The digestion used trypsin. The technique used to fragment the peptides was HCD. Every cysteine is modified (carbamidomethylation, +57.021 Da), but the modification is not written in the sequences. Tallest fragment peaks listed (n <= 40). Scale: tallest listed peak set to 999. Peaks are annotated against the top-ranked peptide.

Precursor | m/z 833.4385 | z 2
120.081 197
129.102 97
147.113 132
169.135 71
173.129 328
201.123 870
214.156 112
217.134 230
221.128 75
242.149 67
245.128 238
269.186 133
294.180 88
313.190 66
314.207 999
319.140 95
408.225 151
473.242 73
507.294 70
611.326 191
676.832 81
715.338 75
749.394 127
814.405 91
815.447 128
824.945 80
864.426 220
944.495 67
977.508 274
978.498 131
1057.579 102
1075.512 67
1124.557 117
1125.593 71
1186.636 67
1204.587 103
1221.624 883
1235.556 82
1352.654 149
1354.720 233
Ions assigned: 314.21 b3 | 1221.62 y10 | 201.12 b2 | 173.13 a2 | 977.51 y8 | 245.13 int PF | 217.13 int PF-28 | 864.43 y7 | 120.08 imm. F | 611.33 y10^2 | 408.23 y3 | 1352.65 y11 | 147.11 y1 | 749.39 y6 | 1124.56 y9 | 1204.59 y10-17 | 129.10 y1-18 | 294.18 y2 | 676.83 y11^2 | 715.34 int PFLDNQ | 473.24 int PFLD | 507.29 y4
Match: SLIMPFLDNQVNFK
Confidence: 0.99
PTMs: none | Monoisotopic mass: 1664.8596 Da | Mass error: +1.7 ppm | Bond coverage: 11 of 13 | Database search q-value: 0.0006 | Precursor neutral mass: 1664.862 Da | Peptide ends: one end was not made by the enzyme